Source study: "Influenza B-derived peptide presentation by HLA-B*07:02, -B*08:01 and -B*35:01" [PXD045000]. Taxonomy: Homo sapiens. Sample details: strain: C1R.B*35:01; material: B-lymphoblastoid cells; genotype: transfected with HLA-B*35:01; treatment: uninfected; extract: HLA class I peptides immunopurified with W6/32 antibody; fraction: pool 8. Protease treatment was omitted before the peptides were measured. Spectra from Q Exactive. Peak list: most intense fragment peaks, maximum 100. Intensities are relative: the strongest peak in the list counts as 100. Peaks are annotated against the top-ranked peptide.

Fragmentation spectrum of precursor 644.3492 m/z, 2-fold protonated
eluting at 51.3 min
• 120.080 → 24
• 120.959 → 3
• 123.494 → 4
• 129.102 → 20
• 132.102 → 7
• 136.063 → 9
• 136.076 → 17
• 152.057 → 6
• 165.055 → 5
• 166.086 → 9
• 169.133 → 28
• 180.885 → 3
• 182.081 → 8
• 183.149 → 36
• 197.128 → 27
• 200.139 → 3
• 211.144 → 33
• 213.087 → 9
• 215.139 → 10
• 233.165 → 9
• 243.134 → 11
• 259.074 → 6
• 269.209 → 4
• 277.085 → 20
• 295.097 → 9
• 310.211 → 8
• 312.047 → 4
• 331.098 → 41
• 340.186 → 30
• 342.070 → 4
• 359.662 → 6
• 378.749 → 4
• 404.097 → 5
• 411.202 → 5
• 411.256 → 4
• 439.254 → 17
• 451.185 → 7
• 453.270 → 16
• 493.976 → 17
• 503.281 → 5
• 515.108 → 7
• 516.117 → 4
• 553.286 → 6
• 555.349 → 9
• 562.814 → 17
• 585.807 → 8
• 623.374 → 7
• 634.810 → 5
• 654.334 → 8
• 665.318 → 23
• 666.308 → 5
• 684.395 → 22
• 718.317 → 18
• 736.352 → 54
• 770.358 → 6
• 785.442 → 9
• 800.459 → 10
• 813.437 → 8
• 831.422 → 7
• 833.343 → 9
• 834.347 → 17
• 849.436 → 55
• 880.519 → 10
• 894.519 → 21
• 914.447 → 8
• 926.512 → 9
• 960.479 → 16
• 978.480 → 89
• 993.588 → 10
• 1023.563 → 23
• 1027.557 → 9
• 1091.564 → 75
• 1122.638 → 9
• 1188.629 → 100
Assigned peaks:
- y8, 978.480
- y9, 1091.564
- y7, 849.436
- y6, 736.352
- int. PL-CO, 183.149
- int. PL, 211.144
- int. PLE, 340.186
- a2, 169.133
- b2, 197.128
- y5, 665.318
- y2-H2O, 277.085
- b4, 439.254
- int. PLEL, 453.270
- int. LE, 243.134
- b9, 993.588
- int. LE-CO, 215.139
- b8, 880.519
- b10, 1122.638
- y2, 295.097
- y7-CH4SO, 785.442
- b3, 310.211
- y10-H2O++, 585.807
- y7-H2O, 831.422
- b6, 623.374
- int. AK, 200.139
Possible peptides:
1) VPLELAKEIEM[+15.9949]: 99%
Mods: oxidation on M11
Formula: C57H98N12O19S
Bonds covered: 8 of 10
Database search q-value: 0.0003
Source protein: Microtubule-associated protein 4 (MAP4, P27816)
Location: 218-228
Observed mass: 1286.684 Da
Residues the ladder does not order: V1-P2, K7-E8